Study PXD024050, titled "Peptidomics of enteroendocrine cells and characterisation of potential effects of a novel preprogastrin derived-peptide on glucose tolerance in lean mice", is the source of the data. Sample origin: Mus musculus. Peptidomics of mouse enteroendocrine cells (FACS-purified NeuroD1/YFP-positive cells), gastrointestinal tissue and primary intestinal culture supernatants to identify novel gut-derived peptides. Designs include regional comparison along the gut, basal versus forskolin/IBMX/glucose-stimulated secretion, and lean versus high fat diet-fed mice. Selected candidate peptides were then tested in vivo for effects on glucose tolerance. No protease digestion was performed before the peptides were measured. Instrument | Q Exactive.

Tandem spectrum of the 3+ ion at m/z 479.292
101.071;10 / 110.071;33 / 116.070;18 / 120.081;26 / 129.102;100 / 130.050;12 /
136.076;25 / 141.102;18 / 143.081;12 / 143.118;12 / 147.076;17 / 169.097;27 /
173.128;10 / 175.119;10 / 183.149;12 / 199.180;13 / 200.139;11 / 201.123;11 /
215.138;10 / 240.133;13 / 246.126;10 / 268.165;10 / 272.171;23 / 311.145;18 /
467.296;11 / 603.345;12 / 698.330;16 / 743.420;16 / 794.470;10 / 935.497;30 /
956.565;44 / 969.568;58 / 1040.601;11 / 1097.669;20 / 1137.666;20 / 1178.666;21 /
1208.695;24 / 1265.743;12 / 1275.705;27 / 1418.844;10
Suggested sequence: KVAPAPAVVKKQEA
Reliability: 0.90
PTMs: none | Formula: C65H114N18O18 | Matched intensity: 21% | Bond coverage: 5 of 13 | Taxon: Mus musculus | Measured neutral mass: 1434.854 Da | Order not fixed by the main ion series: K1-V2, P6-V9, K10-A14
Matched peaks:
969.57: y9+
1208.70: y12+
1137.67: y11+
141.10: b3-H2O++
603.35: y5+
467.30: b5+
1040.60: y10+
101.07: imm Q